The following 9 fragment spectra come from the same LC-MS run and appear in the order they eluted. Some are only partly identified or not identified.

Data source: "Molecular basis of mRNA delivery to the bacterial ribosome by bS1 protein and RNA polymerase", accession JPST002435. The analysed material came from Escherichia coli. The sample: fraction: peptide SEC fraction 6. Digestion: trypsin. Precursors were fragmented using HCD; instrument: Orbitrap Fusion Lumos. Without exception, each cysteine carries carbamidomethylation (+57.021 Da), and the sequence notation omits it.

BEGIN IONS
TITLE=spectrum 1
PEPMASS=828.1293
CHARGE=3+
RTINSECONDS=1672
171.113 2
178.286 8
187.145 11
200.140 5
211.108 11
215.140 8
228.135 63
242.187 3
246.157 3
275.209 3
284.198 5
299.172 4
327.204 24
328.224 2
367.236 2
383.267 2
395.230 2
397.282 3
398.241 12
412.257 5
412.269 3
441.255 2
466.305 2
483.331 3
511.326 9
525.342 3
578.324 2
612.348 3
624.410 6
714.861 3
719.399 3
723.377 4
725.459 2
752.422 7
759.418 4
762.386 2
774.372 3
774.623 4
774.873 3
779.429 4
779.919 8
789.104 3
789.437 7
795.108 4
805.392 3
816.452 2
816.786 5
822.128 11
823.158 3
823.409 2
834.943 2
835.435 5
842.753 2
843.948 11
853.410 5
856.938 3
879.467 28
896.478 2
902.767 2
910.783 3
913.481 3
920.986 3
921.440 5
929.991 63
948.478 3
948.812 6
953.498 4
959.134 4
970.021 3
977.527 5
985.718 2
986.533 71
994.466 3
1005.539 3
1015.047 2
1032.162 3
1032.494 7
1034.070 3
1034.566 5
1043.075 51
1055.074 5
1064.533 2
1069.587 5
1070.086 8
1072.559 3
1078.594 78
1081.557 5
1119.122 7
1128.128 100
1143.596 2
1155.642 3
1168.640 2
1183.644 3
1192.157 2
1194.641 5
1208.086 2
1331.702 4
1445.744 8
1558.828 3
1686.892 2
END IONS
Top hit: VQVALLTAQINHLQGHFAEHKK (prob. 0.99)
Chemical formula: C112H180N34O30 | Bonds covered: 20 of 21 | From protein: Small ribosomal subunit protein uS15 (rpsO, Q8X9M2) | Measured neutral mass: 2481.366 Da
Marked peaks:
275.209	y(2)
412.269	y(3)
612.348	y(5)
759.418	y(6)
896.478	y(7)
953.498	y(8)
1081.557	y(9)
1194.641	y(10)
1331.702	y(11)
1445.744	y(12)
723.377	y(12)++
1558.828	y(13)
779.919	y(13)++
1686.892	y(14)
843.948	y(14)++
879.467	y(15)++
929.991	y(16)++
986.533	y(17)++
1043.075	y(18)++
1078.594	y(19)++
719.399	y(19)+++
1128.128	y(20)++
752.422	y(20)+++
1192.157	y(21)++
795.108	y(21)+++
228.135	b(2)
327.204	b(3)
398.241	b(4)
511.326	b(5)
624.410	b(6)
725.459	b(7)
1168.640	b(21)++
1064.533	y(9)-NH3
714.861	y(12)-NH3++
834.943	y(14)-H2O++
835.435	y(14)-NH3++
920.986	y(16)-H2O++
977.527	y(17)-H2O++
1034.070	y(18)-H2O++
1034.566	y(18)-NH3++
1069.587	y(19)-H2O++
1070.086	y(19)-NH3++
1119.122	y(20)-H2O++
1183.644	y(21)-NH3++
211.108	b(2)-NH3
200.140	a(2)
483.331	a(5)
822.128	precursor-H2O+++
171.113	internal-VA
187.145	internal-LT-CO
215.140	internal-LT
284.198	internal-VAL
299.172	internal-QVA
328.224	internal-LLT
397.282	internal-VALL
412.257	internal-QVAL

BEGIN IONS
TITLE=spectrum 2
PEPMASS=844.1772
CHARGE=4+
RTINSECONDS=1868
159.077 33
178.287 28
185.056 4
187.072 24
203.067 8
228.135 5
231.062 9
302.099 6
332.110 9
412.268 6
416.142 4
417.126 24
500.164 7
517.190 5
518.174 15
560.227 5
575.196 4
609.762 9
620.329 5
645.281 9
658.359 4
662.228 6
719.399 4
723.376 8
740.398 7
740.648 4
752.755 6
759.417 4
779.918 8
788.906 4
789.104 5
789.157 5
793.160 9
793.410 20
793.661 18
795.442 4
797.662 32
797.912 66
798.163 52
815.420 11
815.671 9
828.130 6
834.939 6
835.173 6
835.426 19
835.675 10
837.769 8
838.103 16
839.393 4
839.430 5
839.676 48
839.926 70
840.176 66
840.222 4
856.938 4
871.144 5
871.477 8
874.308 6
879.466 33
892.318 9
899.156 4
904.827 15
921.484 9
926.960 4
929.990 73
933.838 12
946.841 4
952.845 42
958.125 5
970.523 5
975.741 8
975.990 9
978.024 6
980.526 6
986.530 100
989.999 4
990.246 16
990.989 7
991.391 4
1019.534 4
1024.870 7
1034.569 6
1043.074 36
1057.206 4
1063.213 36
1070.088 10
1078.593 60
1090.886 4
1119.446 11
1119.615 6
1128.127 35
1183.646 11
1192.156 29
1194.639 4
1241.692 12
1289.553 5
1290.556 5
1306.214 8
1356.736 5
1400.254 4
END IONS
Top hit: DAN[Deamidated]DTGSTEVQVALLTAQINHLQGHFAEHKK (prob. 0.98)
Chemical formula: C145H229N43O50 | Bonds covered: 21 of 30 | From protein: Small ribosomal subunit protein uS15 (rpsO, Q8X9M2) | Measured neutral mass: 3372.680 Da
Marked peaks:
412.268	y(3)
759.417	y(6)
1194.639	y(10)
723.376	y(12)++
779.918	y(13)++
879.466	y(15)++
929.990	y(16)++
620.329	y(16)+++
986.530	y(17)++
1043.074	y(18)++
1078.593	y(19)++
719.399	y(19)+++
1128.127	y(20)++
1192.156	y(21)++
1241.692	y(22)++
828.130	y(22)+++
1306.214	y(23)++
871.144	y(23)+++
1356.736	y(24)++
904.827	y(24)+++
1400.254	y(25)++
933.838	y(25)+++
952.845	y(26)+++
1024.870	y(28)+++
1063.213	y(29)+++
797.662	y(29)++++
815.420	y(30)++++
187.072	b(2)
302.099	b(3)
417.126	b(4)
518.174	b(5)
575.196	b(6)
662.228	b(7)
892.318	b(9)
991.391	b(10)
1119.446	b(11)
1289.553	b(13)
834.939	y(14)-H2O++
835.426	y(14)-NH3++
921.484	y(16)-NH3++
978.024	y(17)-NH3++
1034.569	y(18)-NH3++
1070.088	y(19)-NH3++
1119.615	y(20)-NH3++
1183.646	y(21)-NH3++
500.164	b(5)-H2O
874.308	b(9)-H2O
159.077	a(2)
839.676	precursor-H2O++++
839.926	precursor-NH3++++
203.067	internal-N[Deamidated]D-CO
228.135	internal-VQ
231.062	internal-N[Deamidated]D
332.110	internal-N[Deamidated]DT
797.912	y(29)++++ isotope
798.163	y(29)++++ 2nd isotope
815.671	y(30)++++ isotope
840.176	precursor-NH3++++ isotope
871.477	y(23)+++ isotope
1290.556	b(13) isotope

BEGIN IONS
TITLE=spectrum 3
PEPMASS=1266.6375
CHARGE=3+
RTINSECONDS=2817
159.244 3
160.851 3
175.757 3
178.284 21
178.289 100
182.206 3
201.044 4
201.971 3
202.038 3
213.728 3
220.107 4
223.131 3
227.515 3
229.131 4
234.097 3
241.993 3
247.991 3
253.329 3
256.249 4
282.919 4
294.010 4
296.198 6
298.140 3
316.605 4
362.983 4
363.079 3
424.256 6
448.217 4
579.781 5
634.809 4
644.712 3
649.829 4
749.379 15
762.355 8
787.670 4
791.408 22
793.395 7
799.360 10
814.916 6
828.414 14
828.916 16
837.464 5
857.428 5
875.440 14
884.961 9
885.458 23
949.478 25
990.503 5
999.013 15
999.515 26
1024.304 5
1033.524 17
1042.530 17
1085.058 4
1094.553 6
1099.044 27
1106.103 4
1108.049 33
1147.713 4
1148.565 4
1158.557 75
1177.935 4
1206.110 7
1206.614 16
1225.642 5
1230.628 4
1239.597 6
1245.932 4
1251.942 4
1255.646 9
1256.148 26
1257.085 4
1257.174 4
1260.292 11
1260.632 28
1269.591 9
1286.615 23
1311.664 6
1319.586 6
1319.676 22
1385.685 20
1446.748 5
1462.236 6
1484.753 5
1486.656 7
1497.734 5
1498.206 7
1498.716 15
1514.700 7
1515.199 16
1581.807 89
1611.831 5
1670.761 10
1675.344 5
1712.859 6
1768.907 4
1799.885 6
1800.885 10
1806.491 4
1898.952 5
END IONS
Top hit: KVENIVREEMNNAGAIEVSMPVVQPADLWQESGR picked at isotope +2 (prob. 0.90)
Chemical formula: C162H263N47O54S2 | Bonds covered: 13 of 33 | From protein: Proline--tRNA ligase (proS, Q8X8W2) | Measured neutral mass: 3796.891 Da (M+2 peak)
Marked peaks:
448.217	y(4)
762.355	y(6)
875.440	y(7)
1158.557	y(10)
579.781	y(10)++
1286.615	y(11)
1385.685	y(12)
1484.753	y(13)
1581.807	y(14)
791.408	y(14)++
1712.859	y(15)
1799.885	y(16)
1898.952	y(17)
828.414	b(15)++
1768.907	b(16)
884.961	b(16)++
949.478	b(17)++
999.013	b(18)++
1042.530	b(19)++
1108.049	b(20)++
1206.110	b(22)++
1255.646	b(23)++
1319.676	b(24)++
857.428	y(7)-H2O
1269.591	y(11)-NH3
634.809	y(11)-H2O++
990.503	b(18)-NH3++
1033.524	b(19)-H2O++
1099.044	b(20)-H2O++
1260.292	precursor-NH3+++
296.198	internal-PVV
424.256	internal-PVVQ
828.916	b(15)++ isotope
885.458	b(16)++ isotope
999.515	b(18)++ isotope
1206.614	b(22)++ isotope
1256.148	b(23)++ isotope
1260.632	precursor-NH3+++ isotope
1800.885	y(16) isotope

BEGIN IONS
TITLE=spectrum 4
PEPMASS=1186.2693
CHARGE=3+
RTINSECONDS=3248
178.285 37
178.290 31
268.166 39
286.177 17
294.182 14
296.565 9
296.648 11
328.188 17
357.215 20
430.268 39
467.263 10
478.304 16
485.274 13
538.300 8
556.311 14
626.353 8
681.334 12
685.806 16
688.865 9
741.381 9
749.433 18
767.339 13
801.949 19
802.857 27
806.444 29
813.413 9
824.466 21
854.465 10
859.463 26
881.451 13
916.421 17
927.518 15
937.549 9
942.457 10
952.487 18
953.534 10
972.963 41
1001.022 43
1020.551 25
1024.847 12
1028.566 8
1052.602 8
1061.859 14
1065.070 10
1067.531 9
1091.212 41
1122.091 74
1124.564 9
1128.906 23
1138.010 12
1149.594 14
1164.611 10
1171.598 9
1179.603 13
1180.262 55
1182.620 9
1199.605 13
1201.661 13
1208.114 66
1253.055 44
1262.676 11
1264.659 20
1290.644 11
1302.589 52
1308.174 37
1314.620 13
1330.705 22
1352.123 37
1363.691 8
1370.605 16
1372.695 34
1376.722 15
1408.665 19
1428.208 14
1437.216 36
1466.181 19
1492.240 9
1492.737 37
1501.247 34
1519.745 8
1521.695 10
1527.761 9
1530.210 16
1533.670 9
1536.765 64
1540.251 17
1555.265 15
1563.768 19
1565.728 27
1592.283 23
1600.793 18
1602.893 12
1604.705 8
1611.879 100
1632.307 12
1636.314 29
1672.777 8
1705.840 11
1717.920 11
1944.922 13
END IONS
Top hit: ATIAQAQEESLGDNKPADDLLNLEGVDRDLAFK (prob. 0.99)
Chemical formula: C152H246N42O56 | Bonds covered: 25 of 32 | From protein: Transcription termination/antitermination protein NusA (nusA, P0AFF8) | Measured neutral mass: 3555.786 Da
Marked peaks:
294.182	y(2)
478.304	y(4)
749.433	y(6)
1020.551	y(9)
1149.594	y(10)
1262.676	y(11)
1376.722	y(12)
688.865	y(12)++
1602.893	y(14)
801.949	y(14)++
1717.920	y(15)
859.463	y(15)++
952.487	y(17)++
1001.022	y(18)++
1065.070	y(19)++
1122.091	y(20)++
1179.603	y(21)++
1208.114	y(22)++
1264.659	y(23)++
1308.174	y(24)++
1372.695	y(25)++
1437.216	y(26)++
1501.247	y(27)++
1536.765	y(28)++
1600.793	y(29)++
1636.314	y(30)++
1091.212	y(30)+++
1128.906	y(31)+++
286.177	b(3)
357.215	b(4)
485.274	b(5)
556.311	b(6)
813.413	b(8)
942.457	b(9)
1199.605	b(12)
1314.620	b(13)
1540.251	b(29)++
1632.307	b(31)++
1705.840	b(32)++
1363.691	y(25)-H2O++
1428.208	y(26)-H2O++
1492.240	y(27)-H2O++
1492.737	y(27)-NH3++
1527.761	y(28)-H2O++
1592.283	y(29)-NH3++
268.166	b(3)-H2O
467.263	b(5)-H2O
538.300	b(6)-H2O
1124.564	b(11)-H2O
1171.598	a(12)
1180.262	precursor-H2O+++

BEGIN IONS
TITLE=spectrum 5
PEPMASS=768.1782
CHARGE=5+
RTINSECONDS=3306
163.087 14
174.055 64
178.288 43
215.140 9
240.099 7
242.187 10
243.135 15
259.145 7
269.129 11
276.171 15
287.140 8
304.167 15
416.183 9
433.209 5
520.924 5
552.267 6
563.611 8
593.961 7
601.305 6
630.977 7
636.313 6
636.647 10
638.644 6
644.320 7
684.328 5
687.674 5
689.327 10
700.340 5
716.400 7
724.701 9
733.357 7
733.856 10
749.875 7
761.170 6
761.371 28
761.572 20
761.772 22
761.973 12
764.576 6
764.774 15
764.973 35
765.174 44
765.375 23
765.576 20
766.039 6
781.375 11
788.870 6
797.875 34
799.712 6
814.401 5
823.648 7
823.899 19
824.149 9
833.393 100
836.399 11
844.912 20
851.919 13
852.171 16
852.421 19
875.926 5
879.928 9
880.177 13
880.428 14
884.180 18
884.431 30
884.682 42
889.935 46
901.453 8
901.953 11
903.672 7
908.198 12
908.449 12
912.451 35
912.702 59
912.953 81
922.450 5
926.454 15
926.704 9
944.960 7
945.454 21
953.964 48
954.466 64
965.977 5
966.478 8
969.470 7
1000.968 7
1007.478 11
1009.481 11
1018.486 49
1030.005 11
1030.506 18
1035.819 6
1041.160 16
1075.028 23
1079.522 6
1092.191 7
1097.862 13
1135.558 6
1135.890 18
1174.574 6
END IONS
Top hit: W[Trp->Kynurenin]LELGLTDEEKQNQLEQLAEQYDELKHEFEK (prob. 0.90)
Chemical formula: C169H258N42O60 | Bonds covered: 15 of 30 | From protein: DNA-directed RNA polymerase subunit beta (rpoB, P0A8V4) | Measured neutral mass: 3835.855 Da
Marked peaks:
552.267	y(4)
689.327	y(5)
1174.574	y(9)
733.357	y(11)++
797.875	y(12)++
833.393	y(13)++
889.935	y(14)++
953.964	y(15)++
636.313	y(15)+++
1018.486	y(16)++
1075.028	y(17)++
1007.478	y(24)+++
1041.160	y(25)+++
1097.862	y(27)+++
1135.558	y(28)+++
304.167	b(2)
433.209	b(3)
716.400	b(6)
844.912	b(14)++
901.453	b(15)++
965.977	b(16)++
1030.005	b(17)++
788.870	y(12)-H2O++
944.960	y(15)-H2O++
945.454	y(15)-NH3++
1009.481	y(16)-H2O++
836.399	b(14)-NH3++
163.087	a(1)
276.171	a(2)
764.576	precursor-H2O^5
764.774	precursor-NH3^5
636.647	y(15)+++ isotope
733.856	y(11)++ isotope
764.973	precursor-NH3^5 isotope
765.174	precursor-NH3^5 2nd isotope
765.375	precursor-NH3^5 3rd isotope
901.953	b(15)++ isotope
954.466	y(15)++ isotope
966.478	b(16)++ isotope
1030.506	b(17)++ isotope
1135.890	y(28)+++ isotope

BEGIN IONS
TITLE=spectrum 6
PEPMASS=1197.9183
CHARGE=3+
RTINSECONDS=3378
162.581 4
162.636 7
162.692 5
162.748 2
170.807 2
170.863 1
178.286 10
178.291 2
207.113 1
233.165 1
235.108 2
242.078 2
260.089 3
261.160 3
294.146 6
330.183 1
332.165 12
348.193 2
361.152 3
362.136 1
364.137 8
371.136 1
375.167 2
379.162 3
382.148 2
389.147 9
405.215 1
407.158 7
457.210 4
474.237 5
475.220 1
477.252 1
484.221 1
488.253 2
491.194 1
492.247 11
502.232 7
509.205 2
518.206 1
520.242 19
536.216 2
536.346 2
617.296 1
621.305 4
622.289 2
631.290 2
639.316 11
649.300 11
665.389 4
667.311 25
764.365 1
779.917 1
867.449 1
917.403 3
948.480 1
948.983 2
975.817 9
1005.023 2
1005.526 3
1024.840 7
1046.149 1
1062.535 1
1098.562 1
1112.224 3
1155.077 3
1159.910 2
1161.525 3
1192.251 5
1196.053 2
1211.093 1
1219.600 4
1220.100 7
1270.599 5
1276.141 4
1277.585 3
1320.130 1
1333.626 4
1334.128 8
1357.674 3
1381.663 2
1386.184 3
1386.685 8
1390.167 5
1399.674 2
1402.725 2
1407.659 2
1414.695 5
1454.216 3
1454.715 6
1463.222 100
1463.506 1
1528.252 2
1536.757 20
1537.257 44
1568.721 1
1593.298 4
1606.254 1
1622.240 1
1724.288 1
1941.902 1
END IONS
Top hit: N[Deamidated]GSFLFPGGYIENADLSSYRPITSHSDEYLIK (prob. 0.98)
Chemical formula: C163H239N39O53 | Bonds covered: 18 of 31 | From protein: Hydrogenase-2 large chain (hybC, P0ACE1) | Measured neutral mass: 3590.733 Da
Marked peaks:
536.346	y(4)
665.389	y(5)
867.449	y(7)
1402.725	y(12)
779.917	y(13)++
948.480	y(16)++
1005.023	y(17)++
1062.535	y(18)++
1155.077	y(20)++
1219.600	y(21)++
1276.141	y(22)++
1357.674	y(23)++
1386.184	y(24)++
1414.695	y(25)++
1463.222	y(26)++
1536.757	y(27)++
1593.298	y(28)++
260.089	b(3)
407.158	b(4)
520.242	b(5)
667.311	b(6)
764.365	b(7)
1211.093	y(21)-NH3++
1454.216	y(26)-H2O++
1454.715	y(26)-NH3++
1528.252	y(27)-NH3++
242.078	b(3)-H2O
389.147	b(4)-H2O
502.232	b(5)-H2O
649.300	b(6)-H2O
379.162	a(4)
492.247	a(5)
639.316	a(6)
1192.251	precursor-NH3+++
207.113	internal-SF-CO
233.165	internal-FL-CO
235.108	internal-SF
261.160	internal-FL
330.183	internal-SFL-H2O
348.193	internal-SFL
375.167	internal-PGGY
405.215	internal-GSFL
488.253	internal-PGGYI
617.296	internal-PGGYIE
948.983	y(16)++ isotope
1005.526	y(17)++ isotope
1220.100	y(21)++ isotope
1386.685	y(24)++ isotope
1537.257	y(27)++ isotope

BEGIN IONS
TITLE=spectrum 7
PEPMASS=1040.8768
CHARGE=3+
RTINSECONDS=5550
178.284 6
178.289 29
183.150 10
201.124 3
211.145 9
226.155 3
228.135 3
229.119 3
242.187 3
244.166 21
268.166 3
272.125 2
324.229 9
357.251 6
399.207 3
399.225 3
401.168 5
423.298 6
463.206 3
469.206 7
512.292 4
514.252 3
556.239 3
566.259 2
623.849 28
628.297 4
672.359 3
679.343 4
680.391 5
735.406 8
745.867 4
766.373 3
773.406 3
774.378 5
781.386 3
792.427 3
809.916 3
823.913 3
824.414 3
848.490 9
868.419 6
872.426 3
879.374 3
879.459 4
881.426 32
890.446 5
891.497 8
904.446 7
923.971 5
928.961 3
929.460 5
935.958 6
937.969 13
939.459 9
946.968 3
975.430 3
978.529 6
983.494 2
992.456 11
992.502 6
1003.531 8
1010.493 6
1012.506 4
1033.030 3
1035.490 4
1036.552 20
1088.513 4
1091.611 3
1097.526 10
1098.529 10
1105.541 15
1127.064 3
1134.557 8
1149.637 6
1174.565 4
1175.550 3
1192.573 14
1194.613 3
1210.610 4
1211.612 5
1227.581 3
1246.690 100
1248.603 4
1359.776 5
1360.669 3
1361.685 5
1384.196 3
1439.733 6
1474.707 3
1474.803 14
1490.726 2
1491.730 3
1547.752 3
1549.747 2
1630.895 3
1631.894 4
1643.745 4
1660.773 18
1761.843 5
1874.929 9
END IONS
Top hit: IKN[Deamidated]SVETMMVNLEGVDIPLGMISQYLPK (prob. 0.90)
Chemical formula: C138H230N32O43S3 | Bonds covered: 19 of 27 | From protein: D-tagatose-1,6-bisphosphate aldolase subunit GatZ (gatZ, P0C8J8) | Measured neutral mass: 3119.609 Da
Marked peaks:
244.166	y(2)
357.251	y(3)
735.406	y(6)
848.490	y(7)
1036.552	y(9)
1149.637	y(10)
1246.690	y(11)
623.849	y(11)++
1359.776	y(12)
680.391	y(12)++
1474.803	y(13)
1630.895	y(15)
242.187	b(2)
672.359	b(6)
773.406	b(7)
904.446	b(8)
1035.490	b(9)
1134.557	b(10)
1248.603	b(11)
1361.685	b(12)
1490.726	b(13)
745.867	b(13)++
1547.752	b(14)
774.378	b(14)++
823.913	b(15)++
1761.843	b(16)
881.426	b(16)++
1874.929	b(17)
937.969	b(17)++
226.155	y(2)-H2O
872.426	b(16)-H2O++
928.961	b(17)-H2O++
929.460	b(17)-NH3++
183.150	internal-IP-CO
201.124	internal-IS
211.145	internal-IP
228.135	internal-NL
229.119	internal-VE
268.166	internal-PLG
272.125	internal-GVD
324.229	internal-IPL
399.207	internal-PLGM
399.225	internal-LEGV
401.168	internal-EGVD
463.206	internal-TMMV
512.292	internal-PLGMI
824.414	b(15)++ isotope
1491.730	b(13) isotope
1631.894	y(15) isotope

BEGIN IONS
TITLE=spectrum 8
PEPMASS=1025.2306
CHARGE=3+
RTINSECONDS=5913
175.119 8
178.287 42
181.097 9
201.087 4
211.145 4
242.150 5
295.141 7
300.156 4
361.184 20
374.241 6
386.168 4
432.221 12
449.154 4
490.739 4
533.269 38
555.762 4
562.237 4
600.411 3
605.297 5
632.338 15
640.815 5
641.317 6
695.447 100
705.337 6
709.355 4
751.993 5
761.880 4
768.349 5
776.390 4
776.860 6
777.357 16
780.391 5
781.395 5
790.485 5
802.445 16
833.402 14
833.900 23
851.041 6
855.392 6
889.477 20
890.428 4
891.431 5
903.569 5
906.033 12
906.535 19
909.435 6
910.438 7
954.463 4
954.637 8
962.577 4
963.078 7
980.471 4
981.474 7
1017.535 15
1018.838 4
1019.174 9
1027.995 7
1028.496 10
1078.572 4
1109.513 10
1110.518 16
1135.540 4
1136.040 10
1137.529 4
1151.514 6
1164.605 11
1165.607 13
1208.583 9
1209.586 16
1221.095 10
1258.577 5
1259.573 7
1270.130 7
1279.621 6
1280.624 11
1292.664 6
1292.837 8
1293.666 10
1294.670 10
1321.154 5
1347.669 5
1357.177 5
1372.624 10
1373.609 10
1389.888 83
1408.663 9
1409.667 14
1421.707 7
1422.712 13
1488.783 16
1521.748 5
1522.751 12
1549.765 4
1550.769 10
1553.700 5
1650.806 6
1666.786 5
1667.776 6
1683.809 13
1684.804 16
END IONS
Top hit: IFSGSYAENAAFN[Deamidated]PTLPPLQGALILLNLK (prob. 0.55) / IFSGSYAEN[Deamidated]AAFNPTLPPLQGALILLNLK (prob. 0.30) / another sequence or form (prob. 0.15)
The doubt is over which residue is modified.
From protein: Cytidine deaminase (cdd, Q8X648) | Measured neutral mass: 3072.670 Da
Marked peaks (first sequence):
374.241	y(3)
600.411	y(5)
954.637	y(9)
1292.837	y(12)
1389.888	y(13)
695.447	y(13)++
751.993	y(14)++
851.041	y(16)++
855.392	b(8)
1258.577	b(12)
1373.609	b(13)
1684.804	b(16)
1553.700	b(15)-H2O
1666.786	b(16)-H2O
1667.776	b(16)-NH3
242.150	internal-GAL
386.168	internal-AENA
1259.573	b(12) isotope

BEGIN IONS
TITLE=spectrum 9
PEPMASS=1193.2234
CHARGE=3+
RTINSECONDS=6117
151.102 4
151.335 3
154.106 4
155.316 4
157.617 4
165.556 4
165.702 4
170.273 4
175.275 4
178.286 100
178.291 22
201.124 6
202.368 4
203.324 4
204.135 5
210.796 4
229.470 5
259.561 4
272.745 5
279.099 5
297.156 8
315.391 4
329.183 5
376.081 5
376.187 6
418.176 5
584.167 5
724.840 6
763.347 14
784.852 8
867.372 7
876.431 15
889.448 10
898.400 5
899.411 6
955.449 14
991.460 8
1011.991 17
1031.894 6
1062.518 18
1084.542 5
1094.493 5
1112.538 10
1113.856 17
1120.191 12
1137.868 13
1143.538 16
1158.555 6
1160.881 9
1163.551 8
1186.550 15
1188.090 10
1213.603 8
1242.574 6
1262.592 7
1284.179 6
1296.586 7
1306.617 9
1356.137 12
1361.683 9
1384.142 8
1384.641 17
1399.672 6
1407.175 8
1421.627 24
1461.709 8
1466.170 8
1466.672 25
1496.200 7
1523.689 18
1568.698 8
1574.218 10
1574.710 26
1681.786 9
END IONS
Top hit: SGM[Oxidation]NPFLLDSEDVFIDLLTDSGTGAVTQSMQAAM (prob. 0.60) / another sequence or form (prob. 0.40)
Measured neutral mass: 3576.648 Da
Marked peaks:
867.372	y(8)
1094.493	y(11)
763.347	b(7)
876.431	b(8)
991.460	b(9)
1421.627	b(13)
1568.698	b(14)
1681.786	b(15)
1143.538	b(11)-CH4SO